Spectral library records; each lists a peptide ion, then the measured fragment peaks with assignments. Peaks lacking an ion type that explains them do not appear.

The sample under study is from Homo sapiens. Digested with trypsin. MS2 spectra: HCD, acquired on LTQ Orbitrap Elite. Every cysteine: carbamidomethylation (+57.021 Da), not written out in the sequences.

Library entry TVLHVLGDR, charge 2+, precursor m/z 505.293
158.092 2 y1-NH3
173.128 87 a2
175.119 33 y1
185.165 2 int. VL-CO
201.123 46 b2
209.140 12 int. HV-CO
213.160 2 int. VL
223.155 8 int. LH-CO
237.134 11 int. HV
251.150 29 int. LH
273.117 2 y2-NH3
314.206 2 b3
330.140 4 y3-NH3
347.168 16 y3
348.692 72 y6++
350.218 14 int. VLH
405.235 29 y7++
423.272 9 a4
433.258 2 b4-H2O
443.223 3 y4-NH3
451.265 16 b4
454.768 4 y8++
460.251 59 y4
496.286 3 precursor-H2O++
522.342 3 a5
541.307 1 y5-H2O
542.288 2 y5-NH3
550.338 6 b5
559.319 100 y5
663.415 1 b6
679.353 5 y6-NH3
696.378 79 y6
792.428 2 y7-NH3
809.462 59 y7
908.529 2 y8
Est. probability: 0.99

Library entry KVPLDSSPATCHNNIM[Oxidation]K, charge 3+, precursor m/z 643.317
129.102 100 y1-H2O
147.113 4 y1
210.159 5 b2-H2O
211.144 11 b2-NH3
228.171 8 b2
230.150 4 y2-CH4SO
294.147 9 y2
326.170 16 int. PLD
500.235 11 int. PLDSS
517.233 3 y8++
567.594 10 y15+++
567.932 16 y15+++ iso1
570.275 3 b11-NH3++
601.273 15 y10++
635.316 4 y5
713.821 7 y13-CH4SO++
737.316 5 y13-NH3++
745.824 14 y13++
770.370 4 y14-CH4SO++
802.363 6 y14++
802.865 8 y14++ iso1
818.887 8 y15-CH4SO++
819.386 9 y15-CH4SO++ iso1
850.889 18 y15++
932.411 4 y7
1033.442 3 y8
1201.531 13 y10
1288.581 3 y11
1375.619 4 y12
1426.637 3 y13-CH4SO
1490.648 3 y13
Est. probability: 0.99

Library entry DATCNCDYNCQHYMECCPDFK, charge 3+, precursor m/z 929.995
120.081 23 immonium F
129.102 22 y1-H2O
130.086 11 y1-NH3
133.043 55 immonium C(cam)
136.075 10 immonium Y
147.113 24 y1
159.076 73 a2
187.072 54 b2
213.087 16 int. PD
260.124 7 a3
262.083 19 int. TC
270.108 17 b3-H2O
275.080 29 int. CN
288.119 27 b3
294.181 100 y2
360.156 7 int. PDF
390.105 11 int. NCD
430.136 9 b4-H2O
488.248 11 y4-H2O
506.260 75 y4
550.138 11 int. CNCD
553.171 9 int. NCDY
666.290 25 y5
693.766 12 y10++
826.315 24 y6
837.803 12 y12++
838.310 15 y12++ iso1
894.833 23 y13++
955.364 25 y7
976.370 26 y14++
1033.877 21 y15++
1086.397 41 y8
1105.378 9 y16-NH3++
1113.902 20 y16++
1162.406 11 y17-NH3++
1170.918 31 y17++
1249.476 38 y9
1386.511 30 y10
Est. probability: 0.99

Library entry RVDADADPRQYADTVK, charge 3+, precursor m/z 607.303
129.102 13 y1-H2O
129.113 1 a1
130.086 14 y1-NH3
136.076 2 immonium Y
147.113 23 y1
246.181 5 y2
254.161 2 int. PR
347.229 7 y3
371.202 7 b3
530.281 5 y9-H2O++
530.779 6 y9-NH3++
539.287 100 y9++
545.282 1 int. PRQY
557.266 13 b5
616.317 3 int. PRQYA
628.306 3 b6
679.824 1 b12++
725.314 1 b7-H2O
726.302 7 b7-NH3
728.328 1 b13-H2O++
731.345 20 int. PRQYAD
737.341 6 b13++
743.331 100 b7
778.862 2 b14-H2O++
787.859 4 b14++
788.363 5 b14++ iso1
807.395 1 y7-NH3
832.392 12 y15++
Est. probability: 0.99